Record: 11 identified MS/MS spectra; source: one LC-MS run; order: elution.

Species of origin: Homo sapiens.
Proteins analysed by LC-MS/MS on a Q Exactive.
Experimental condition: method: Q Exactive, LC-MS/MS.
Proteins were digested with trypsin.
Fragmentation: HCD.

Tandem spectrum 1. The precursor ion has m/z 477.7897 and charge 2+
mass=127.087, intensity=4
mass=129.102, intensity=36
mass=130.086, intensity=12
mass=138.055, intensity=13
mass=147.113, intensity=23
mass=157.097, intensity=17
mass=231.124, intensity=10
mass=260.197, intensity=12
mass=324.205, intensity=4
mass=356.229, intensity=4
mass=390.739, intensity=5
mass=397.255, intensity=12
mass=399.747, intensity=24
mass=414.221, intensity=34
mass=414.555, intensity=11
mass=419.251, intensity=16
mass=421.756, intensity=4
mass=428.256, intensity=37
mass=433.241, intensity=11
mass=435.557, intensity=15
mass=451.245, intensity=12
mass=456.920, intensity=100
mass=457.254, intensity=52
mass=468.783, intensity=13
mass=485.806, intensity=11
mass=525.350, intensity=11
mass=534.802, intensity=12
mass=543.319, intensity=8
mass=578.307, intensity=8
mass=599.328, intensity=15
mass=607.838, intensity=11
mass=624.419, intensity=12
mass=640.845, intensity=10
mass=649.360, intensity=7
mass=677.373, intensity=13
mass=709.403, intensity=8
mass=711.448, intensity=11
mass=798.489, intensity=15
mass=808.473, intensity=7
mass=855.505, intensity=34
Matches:
* VGSSVKHLK (0.99)
Explained peaks: a2 (129.102), y1-NH3 (130.086), y1 (147.113), b2 (157.097), y2 (260.197), y6++ (356.229), y7-H2O++ (390.739), y3 (397.255), y7++ (399.747), y8-H2O++ (419.251), y8++ (428.256), precursor-H2O++ (468.783), y4 (525.350), y5 (624.419), b7-H2O (677.373), y6 (711.448), y7 (798.489), b8 (808.473), y8 (855.505)

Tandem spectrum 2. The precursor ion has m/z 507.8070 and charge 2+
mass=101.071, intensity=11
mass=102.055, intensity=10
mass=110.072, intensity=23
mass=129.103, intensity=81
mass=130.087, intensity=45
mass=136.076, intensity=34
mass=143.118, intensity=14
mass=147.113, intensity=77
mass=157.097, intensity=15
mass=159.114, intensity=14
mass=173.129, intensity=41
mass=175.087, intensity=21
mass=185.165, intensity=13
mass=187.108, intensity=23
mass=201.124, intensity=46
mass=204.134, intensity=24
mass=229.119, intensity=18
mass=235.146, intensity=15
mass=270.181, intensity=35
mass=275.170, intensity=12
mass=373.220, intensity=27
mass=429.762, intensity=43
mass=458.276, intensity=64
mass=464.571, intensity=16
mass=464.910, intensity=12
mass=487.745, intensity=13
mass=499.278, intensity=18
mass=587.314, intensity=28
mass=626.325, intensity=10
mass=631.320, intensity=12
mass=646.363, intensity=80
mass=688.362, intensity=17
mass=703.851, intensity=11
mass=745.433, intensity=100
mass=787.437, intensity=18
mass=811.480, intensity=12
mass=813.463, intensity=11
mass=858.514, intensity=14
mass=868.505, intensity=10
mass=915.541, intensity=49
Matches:
* VGIVGRTGAGK (0.99)
Explained peaks: a2 (129.103), y1-NH3 (130.087), y1 (147.113), b2 (157.097), y2-NH3 (187.108), y2 (204.134), b3 (270.181), y3 (275.170), y8++ (373.220), y9++ (429.762), y10++ (458.276), y7 (646.363), y8 (745.433), b9 (811.480), y9 (858.514), b10 (868.505), y10 (915.541)

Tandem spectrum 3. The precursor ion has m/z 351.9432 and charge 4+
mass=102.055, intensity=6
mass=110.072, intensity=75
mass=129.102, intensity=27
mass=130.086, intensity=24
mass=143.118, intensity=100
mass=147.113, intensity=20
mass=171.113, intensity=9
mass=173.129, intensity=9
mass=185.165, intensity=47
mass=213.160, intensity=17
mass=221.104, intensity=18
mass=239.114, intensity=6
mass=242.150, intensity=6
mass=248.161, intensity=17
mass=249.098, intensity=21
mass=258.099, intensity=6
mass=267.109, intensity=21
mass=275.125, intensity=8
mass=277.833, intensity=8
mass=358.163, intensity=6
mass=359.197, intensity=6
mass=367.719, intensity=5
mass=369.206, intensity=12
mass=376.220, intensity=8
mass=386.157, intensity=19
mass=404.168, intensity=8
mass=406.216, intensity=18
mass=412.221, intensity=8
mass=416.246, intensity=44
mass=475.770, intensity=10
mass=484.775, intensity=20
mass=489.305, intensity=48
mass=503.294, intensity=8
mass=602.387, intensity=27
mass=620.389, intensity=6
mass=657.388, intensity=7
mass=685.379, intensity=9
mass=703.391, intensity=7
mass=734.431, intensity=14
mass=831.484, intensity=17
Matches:
* GIEHHPNFRAVK (0.99)
Explained peaks: Imm-E (102.055), Imm-H (110.072), y1-H2O (129.102), y1-NH3 (130.086), a2 (143.118), y1 (147.113), b2 (171.113), internal EH-CO (239.114), internal EH-H2O (249.098), internal EH (267.109), internal HH (275.125), y7+++ (277.833), y6++ (367.719), y9+++ (369.206), internal EHH-H2O (386.157), internal EHH (404.168), y10+++ (412.221), y7++ (416.246), y8++ (484.775), y5 (620.389), internal PNFRAV (685.379), y6 (734.431), y7 (831.484)

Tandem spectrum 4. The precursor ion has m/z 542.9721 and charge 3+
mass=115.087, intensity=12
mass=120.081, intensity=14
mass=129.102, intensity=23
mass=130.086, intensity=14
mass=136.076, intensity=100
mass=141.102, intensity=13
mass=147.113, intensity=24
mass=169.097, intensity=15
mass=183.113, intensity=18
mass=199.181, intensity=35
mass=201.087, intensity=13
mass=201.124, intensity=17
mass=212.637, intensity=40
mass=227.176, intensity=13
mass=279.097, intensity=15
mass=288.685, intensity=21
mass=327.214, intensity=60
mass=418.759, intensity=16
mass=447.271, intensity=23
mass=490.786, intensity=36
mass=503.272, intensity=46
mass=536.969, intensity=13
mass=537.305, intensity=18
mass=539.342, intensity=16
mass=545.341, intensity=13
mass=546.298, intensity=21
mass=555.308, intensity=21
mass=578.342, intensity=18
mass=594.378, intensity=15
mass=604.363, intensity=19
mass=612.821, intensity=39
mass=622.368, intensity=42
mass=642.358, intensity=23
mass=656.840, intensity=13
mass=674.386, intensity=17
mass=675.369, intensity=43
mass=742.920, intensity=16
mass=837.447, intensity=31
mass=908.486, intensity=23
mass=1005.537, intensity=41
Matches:
* RAVPPTPAYELREK (0.99)
Explained peaks: y1-H2O (129.102), y1-NH3 (130.086), Imm-Y (136.076), internal PA-CO (141.102), y1 (147.113), internal PA (169.097), b4++ (212.637), b3 (327.214), y8++ (503.272), precursor-H2O+++ (536.969), precursor-H2O+++ isotope (537.305), y4 (545.341), b6-H2O (604.363), b6 (622.368), y5 (674.386), y6 (837.447), y7 (908.486), y8 (1005.537)

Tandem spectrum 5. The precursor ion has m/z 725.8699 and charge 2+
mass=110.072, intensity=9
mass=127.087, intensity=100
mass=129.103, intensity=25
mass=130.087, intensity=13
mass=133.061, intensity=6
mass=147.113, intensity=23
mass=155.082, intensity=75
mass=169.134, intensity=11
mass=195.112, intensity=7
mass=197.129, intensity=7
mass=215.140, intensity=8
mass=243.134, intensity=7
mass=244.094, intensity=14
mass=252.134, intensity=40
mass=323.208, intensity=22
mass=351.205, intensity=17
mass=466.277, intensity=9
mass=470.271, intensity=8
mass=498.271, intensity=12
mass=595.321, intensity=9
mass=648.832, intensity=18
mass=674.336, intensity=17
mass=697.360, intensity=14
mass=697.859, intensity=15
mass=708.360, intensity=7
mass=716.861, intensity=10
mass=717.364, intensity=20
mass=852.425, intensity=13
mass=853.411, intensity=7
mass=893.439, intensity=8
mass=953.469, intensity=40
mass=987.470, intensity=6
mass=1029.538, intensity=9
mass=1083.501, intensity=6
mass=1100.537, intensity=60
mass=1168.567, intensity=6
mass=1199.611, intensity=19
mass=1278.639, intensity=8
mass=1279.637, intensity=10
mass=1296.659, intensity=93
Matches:
* GPPVFTQEERYK (0.99)
Explained peaks: a2 (127.087), y1-H2O (129.103), y1-NH3 (130.087), y1 (147.113), b2 (155.082), internal PV-CO (169.134), internal PP (195.112), internal PV (197.129), b3 (252.134), a4 (323.208), b4 (351.205), y3 (466.277), b5 (498.271), y4 (595.321), y10++ (648.832), y11++ (697.360), y11++ isotope (697.859), precursor-H2O++ (716.861), precursor-NH3++ (717.364), y6 (852.425), y7 (953.469), y8 (1100.537), y9 (1199.611), y10-H2O (1278.639), y10-NH3 (1279.637), y10 (1296.659)

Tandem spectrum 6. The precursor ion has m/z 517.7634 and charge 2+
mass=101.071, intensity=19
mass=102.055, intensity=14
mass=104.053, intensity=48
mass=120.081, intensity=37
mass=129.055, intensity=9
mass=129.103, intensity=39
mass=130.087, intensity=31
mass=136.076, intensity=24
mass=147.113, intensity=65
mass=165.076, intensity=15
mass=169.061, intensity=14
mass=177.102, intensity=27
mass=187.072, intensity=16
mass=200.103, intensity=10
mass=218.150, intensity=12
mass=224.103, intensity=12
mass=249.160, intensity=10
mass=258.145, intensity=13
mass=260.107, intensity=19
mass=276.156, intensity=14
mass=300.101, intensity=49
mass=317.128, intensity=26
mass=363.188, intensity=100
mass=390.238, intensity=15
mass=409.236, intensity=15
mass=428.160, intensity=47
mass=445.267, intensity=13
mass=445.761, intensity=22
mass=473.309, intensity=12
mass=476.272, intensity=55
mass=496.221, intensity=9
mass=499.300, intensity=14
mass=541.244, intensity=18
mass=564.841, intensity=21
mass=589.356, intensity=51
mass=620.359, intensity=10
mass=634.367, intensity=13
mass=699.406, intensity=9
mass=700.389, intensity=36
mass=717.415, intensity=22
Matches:
* EGMQLISEK (0.99)
Explained peaks: Imm-Q (101.071), a1 (102.055), Imm-M (104.053), y1-H2O (129.103), y1-NH3 (130.087), y1 (147.113), b2-H2O (169.061), b2 (187.072), y2-H2O (258.145), internal MQ (260.107), y2 (276.156), b3-H2O (300.101), internal GMQ (317.128), y3 (363.188), b4-H2O (428.160), y4 (476.272), b5-H2O (541.244), y5 (589.356), y6-H2O (699.406), y6-NH3 (700.389), y6 (717.415)

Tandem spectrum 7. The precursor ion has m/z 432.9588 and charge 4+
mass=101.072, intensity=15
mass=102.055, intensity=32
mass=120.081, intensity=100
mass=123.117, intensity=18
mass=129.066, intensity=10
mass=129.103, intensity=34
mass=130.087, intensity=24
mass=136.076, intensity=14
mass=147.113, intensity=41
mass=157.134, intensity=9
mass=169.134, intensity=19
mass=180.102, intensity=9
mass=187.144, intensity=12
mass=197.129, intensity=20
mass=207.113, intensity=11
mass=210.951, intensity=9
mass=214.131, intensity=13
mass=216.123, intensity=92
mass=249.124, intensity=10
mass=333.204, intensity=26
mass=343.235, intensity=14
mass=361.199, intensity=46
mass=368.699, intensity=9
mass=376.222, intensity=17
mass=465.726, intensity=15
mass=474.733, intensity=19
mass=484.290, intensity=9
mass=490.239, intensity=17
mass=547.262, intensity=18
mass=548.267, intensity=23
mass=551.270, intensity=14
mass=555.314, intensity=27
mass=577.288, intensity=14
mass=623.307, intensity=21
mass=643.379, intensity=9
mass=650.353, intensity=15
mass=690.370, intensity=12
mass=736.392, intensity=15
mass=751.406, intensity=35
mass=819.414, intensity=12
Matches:
* RGFEGSFEELC[+57.0215]RNK (0.99)
Explained peaks: Imm-E (102.055), Imm-F (120.081), y1-H2O (129.103), y1-NH3 (130.087), y1 (147.113), b2 (214.131), a3 (333.204), b3 (361.199), y7-H2O++ (465.726), y7++ (474.733), b4 (490.239), b5 (547.262), y8++ (548.267), y4 (577.288), y5 (690.370), y6 (819.414)

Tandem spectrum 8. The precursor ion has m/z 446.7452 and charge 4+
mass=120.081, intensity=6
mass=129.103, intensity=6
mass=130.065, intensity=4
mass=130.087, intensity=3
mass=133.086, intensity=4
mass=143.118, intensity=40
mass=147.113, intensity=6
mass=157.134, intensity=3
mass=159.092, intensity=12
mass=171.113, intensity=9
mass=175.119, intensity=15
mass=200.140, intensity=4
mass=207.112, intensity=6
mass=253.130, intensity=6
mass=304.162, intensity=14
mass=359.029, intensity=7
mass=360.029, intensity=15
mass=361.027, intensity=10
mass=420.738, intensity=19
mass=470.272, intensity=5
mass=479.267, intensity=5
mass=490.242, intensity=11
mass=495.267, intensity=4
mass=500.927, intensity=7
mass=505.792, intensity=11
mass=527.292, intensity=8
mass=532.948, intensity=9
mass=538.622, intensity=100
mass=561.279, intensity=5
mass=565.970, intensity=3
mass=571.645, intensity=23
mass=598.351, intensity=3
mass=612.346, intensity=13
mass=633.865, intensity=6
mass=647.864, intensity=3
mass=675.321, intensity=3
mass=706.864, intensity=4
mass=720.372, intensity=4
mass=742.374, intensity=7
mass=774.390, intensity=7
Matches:
* AVLAVRREDVNAWER (0.99)
Explained peaks: a2 (143.118), Imm-W (159.092), b2 (171.113), y1 (175.119), y2 (304.162), y3 (490.242), y12+++ (500.927), b9++ (505.792), y13+++ (538.622), y4 (561.279), y14+++ (571.645), b11++ (612.346), b12++ (647.864), y5 (675.321), y12-NH3++ (742.374), y6 (774.390)

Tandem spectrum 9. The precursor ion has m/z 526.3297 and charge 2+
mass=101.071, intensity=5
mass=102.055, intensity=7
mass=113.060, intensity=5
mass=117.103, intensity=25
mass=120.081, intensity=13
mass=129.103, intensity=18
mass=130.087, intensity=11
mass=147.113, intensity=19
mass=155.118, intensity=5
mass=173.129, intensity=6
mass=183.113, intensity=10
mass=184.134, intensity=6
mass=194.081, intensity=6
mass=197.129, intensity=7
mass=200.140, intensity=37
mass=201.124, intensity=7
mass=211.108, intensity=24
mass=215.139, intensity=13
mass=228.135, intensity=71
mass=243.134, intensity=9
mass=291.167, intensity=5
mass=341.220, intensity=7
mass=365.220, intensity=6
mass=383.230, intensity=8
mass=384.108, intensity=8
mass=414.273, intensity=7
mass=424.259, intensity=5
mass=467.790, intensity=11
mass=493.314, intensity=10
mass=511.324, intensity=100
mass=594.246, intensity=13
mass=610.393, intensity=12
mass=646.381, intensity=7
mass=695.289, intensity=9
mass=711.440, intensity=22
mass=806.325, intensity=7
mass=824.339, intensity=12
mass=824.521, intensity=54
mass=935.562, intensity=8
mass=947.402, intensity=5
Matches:
* VQLTVPPGIK (0.99)
Explained peaks: Imm-Q (101.071), y1-H2O (129.103), y1-NH3 (130.087), y1 (147.113), internal TV-CO (173.129), internal TV-H2O (183.113), internal VP (197.129), a2 (200.140), internal TV (201.124), b2-NH3 (211.108), internal LT (215.139), b2 (228.135), b3 (341.220), internal PPGI (365.220), y4 (414.273), b4-H2O (424.259), y9-H2O++ (467.790), y5 (511.324), y6 (610.393), y7 (711.440), y8 (824.521), y9-NH3 (935.562)

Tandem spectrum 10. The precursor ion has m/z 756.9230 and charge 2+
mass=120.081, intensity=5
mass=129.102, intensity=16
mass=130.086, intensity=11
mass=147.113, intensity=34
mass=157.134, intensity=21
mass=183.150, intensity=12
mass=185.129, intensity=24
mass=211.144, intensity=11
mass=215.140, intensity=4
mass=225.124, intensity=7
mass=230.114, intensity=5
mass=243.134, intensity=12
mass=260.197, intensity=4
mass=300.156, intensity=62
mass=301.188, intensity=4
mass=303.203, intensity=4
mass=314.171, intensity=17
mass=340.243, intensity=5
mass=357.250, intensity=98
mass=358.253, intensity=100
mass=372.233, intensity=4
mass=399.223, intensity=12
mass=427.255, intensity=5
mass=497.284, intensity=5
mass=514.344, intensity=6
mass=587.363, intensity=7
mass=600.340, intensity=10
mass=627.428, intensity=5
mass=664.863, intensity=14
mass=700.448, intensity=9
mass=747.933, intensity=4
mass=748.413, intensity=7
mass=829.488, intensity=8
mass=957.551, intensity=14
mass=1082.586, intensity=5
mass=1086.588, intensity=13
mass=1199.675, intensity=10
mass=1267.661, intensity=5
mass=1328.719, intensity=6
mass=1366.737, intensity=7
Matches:
* ALELEQELRQGVK (0.99)
Explained peaks: y1-H2O (129.102), y1-NH3 (130.086), y1 (147.113), a2 (157.134), b2 (185.129), y3 (303.203), b3 (314.171), b4 (427.255), y5 (587.363), y10++ (600.340), y11++ (664.863), y6 (700.448), precursor-NH3++ (748.413), y7 (829.488), y8 (957.551), b9 (1082.586), y9 (1086.588), y10 (1199.675), b11 (1267.661), y11 (1328.719), b12 (1366.737)

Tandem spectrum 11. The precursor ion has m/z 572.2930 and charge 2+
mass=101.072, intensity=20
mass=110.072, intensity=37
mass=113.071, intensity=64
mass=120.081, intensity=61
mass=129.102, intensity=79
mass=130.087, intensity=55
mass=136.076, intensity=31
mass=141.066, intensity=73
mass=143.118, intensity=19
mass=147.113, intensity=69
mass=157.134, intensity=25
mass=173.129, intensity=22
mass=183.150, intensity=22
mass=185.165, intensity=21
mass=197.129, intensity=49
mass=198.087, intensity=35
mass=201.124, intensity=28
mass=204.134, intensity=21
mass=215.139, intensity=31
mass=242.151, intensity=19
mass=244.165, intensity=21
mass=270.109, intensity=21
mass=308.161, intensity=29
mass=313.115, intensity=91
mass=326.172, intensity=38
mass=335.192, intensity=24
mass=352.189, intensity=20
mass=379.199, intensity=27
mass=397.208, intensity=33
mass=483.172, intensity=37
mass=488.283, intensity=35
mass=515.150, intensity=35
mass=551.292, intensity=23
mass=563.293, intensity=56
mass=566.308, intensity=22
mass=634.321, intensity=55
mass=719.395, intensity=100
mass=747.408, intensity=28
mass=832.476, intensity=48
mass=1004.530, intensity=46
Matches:
* [+42.0106]-PGDLGVDLTSK (0.90)
Explained peaks: y1-H2O (129.102), y1-NH3 (130.087), y1 (147.113), y3 (335.192), y7 (719.395), y8 (832.476), y10 (1004.530)